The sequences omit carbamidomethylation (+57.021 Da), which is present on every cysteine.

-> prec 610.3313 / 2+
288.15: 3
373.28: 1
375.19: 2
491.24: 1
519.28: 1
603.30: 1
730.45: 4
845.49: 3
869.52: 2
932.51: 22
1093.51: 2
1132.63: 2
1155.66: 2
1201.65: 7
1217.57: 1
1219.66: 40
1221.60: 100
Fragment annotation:
373.28: y3
730.45: y6
845.49: y7
932.51: y8
1132.63: y9
288.15: b2
375.19: b3
1219.66: prec
Suggested sequence: SK(lac)SDPIM(ox)LLK, 0.75
Precursor neutral mass: 1218.648 Da

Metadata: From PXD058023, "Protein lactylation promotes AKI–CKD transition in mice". Species: Mus musculus. Sample conditions: material: kidney. Cleavage enzyme: trypsin. Spectrometer: timsTOF Pro. Fragment m/z values are singly charged equivalents where a charge could be assigned, and as recorded otherwise.